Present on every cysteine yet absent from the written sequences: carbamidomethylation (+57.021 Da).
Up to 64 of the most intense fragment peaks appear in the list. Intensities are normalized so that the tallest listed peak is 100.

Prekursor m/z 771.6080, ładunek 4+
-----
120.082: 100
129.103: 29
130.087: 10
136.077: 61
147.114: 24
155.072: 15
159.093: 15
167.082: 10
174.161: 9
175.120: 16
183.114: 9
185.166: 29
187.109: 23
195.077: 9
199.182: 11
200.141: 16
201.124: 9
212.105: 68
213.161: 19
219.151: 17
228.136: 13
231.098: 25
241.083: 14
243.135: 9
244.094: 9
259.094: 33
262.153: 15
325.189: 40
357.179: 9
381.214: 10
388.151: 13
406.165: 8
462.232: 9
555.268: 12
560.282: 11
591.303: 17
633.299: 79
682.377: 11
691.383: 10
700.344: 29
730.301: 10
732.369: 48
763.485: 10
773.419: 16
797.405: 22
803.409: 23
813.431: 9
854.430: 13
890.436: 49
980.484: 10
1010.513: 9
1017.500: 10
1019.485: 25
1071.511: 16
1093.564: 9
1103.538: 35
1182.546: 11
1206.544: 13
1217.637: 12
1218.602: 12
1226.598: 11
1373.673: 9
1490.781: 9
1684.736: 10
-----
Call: EEFVPSNHFM(+15.99)PIHEFSENVDSLTSFK (confidence 90%)
Explained intensity: 27%; Bonds covered: 9 of 25; Protein match: Aftiphilin (AFTPH, Q6ULP2); Protein positions: 57-82; Taxon: Homo sapiens; Neutral mass: 3082.403 Da
Fragment annotation:
- 120.082: F immonium
- 129.103: y1-H2O
- 130.087: y1-NH3
- 147.114: y1
- 231.098: a2
- 241.083: b2-H2O
- 259.094: b2
- 381.214: y3
- 388.151: b3-H2O
- 406.165: b3
- 682.377: y6
- 730.301: internal-PSNHFM(+15.99)
- 797.405: y7
- 1010.513: y9
- 1226.598: y11
- 1373.673: y12

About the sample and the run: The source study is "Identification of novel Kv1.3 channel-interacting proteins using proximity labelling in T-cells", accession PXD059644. The sample was obtained from Homo sapiens. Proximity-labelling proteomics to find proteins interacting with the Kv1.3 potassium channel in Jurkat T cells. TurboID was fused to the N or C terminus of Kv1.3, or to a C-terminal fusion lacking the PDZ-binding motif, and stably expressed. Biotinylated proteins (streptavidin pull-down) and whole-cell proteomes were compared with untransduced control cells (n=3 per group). Experimental condition: strain: Jurkat clone E6-1; material: cells; medium: RPMI-1640 with 10% FBS. The peptides come from proteins digested with trypsin. MS instrument: Q Exactive. Fragment peaks have been charge-reduced to 1+ wherever their charge could be determined.